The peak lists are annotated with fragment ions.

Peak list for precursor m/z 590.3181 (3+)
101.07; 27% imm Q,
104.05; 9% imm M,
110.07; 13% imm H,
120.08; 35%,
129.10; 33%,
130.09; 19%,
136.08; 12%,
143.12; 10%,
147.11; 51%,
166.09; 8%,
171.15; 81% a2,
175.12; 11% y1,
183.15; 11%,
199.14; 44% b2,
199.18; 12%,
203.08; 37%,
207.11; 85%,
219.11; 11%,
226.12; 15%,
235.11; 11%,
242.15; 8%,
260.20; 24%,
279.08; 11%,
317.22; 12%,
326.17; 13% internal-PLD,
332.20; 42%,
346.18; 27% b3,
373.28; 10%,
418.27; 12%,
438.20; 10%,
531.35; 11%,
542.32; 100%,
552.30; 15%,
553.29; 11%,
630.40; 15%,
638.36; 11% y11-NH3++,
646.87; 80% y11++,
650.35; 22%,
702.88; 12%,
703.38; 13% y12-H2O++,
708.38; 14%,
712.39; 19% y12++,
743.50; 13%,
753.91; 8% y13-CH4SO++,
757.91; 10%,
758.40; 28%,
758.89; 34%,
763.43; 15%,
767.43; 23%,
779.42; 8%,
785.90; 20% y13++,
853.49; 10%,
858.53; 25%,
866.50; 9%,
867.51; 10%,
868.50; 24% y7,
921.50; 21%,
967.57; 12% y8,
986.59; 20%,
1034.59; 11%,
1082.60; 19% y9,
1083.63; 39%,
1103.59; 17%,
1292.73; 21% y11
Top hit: VVM[+15.9949]MPLDVTHQLLTR (98%)
Elemental formula: C77H133N21O22S2; Calculated monoisotopic mass: 1767.9375 Da; Precursor mass error: -2.9 ppm; Matched intensity: 32%; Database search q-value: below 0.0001; Residues the ladder does not order: P5-L6, T9-T14

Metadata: The proteins were cleaved with trypsin. Spectra were recorded on Orbitrap Exploris 480 using HCD fragmentation.